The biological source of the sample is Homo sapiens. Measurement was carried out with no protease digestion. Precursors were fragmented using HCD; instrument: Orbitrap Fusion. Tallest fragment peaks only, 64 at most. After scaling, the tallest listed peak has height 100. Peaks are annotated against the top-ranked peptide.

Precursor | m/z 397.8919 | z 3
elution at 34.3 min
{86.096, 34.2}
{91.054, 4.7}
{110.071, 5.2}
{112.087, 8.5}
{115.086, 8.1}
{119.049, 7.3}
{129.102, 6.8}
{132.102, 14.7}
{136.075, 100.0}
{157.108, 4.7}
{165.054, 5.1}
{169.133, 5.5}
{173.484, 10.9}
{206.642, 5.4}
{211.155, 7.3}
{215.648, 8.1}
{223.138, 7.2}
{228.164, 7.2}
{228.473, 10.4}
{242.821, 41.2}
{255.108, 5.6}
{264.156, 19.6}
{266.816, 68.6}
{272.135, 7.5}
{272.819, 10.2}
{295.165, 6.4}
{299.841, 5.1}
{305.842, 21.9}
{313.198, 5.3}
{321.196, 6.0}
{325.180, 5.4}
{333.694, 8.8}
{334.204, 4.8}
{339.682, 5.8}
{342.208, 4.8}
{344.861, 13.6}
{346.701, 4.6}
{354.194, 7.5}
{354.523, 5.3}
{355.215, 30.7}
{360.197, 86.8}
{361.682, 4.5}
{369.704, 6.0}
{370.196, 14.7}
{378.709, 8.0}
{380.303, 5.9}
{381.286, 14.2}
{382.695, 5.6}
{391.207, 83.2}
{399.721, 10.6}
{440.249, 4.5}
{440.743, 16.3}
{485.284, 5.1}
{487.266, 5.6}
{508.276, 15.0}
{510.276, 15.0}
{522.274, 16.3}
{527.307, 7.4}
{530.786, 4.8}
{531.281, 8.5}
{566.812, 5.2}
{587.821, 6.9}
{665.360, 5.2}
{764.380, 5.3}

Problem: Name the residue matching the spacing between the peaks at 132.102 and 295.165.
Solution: With a residue mass of 163.063, tyrosine (Y) matches the gap of 163.063.

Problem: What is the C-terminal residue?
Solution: Residue: leucine or isoleucine (L/I).

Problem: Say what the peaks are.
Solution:
- 132.102: y1 +L
- 295.165: y2 +Y
- 665.360: y5 +RDV
- 206.642: b3 2+ +RVR
- 527.307: b4 +D
- 264.156: b4 2+
- 342.208: b5 2+ +R
- 399.721: b6 2+ +D
- 530.786: b8 2+ +VY
- 510.276: b4-NH3
- 333.694: b5-NH3 2+
- 391.207: b6-NH3 2+
- 440.249: b7-H2O 2+
- 440.743: b7-NH3 2+
- 522.274: b8-NH3 2+
- 86.096: Imm-L/I
- 112.087: Imm-R-NH3
- 136.075: Imm-Y

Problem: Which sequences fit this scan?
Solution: RVRDRDVYL [high, 99%]